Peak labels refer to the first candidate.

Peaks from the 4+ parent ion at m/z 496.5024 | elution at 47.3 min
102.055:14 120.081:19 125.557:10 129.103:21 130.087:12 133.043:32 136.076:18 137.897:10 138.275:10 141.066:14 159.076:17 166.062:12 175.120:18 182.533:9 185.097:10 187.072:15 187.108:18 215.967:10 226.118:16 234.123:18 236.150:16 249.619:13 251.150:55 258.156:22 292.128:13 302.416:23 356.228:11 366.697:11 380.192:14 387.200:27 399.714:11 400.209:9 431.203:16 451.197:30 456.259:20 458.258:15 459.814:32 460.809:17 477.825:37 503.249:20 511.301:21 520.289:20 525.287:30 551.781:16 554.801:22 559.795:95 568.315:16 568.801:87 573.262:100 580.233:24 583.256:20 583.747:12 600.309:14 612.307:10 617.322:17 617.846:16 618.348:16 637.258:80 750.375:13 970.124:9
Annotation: y1 +R (175.120), y3 +EM(ox) (451.197), y4 +E (580.233), y5 +G (637.258), b2 +LH (251.150), b3 +E (380.192), b6 +LQE (750.375), b8^2 +K(cm)L (525.287), b9^2 +S (568.801), b10^2 +P (617.322), y2-64 (258.156), y3-64 (387.200), y5-64 (573.262), b9-18^2 (559.795), imm(E) (102.055)
First choice: LHELQEK(cm)LSPLGEEM(ox)R
Confidence: 70%
Precursor neutral mass: 1981.980 Da

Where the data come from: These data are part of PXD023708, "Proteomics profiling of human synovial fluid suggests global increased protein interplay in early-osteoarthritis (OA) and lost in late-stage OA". This sample is of Homo sapiens origin. The sample: material: synovial fluid; clinical group: knee osteoarthritis. Protease used: trypsin. How were the spectra acquired? On Q Exactive HF-X, using HCD.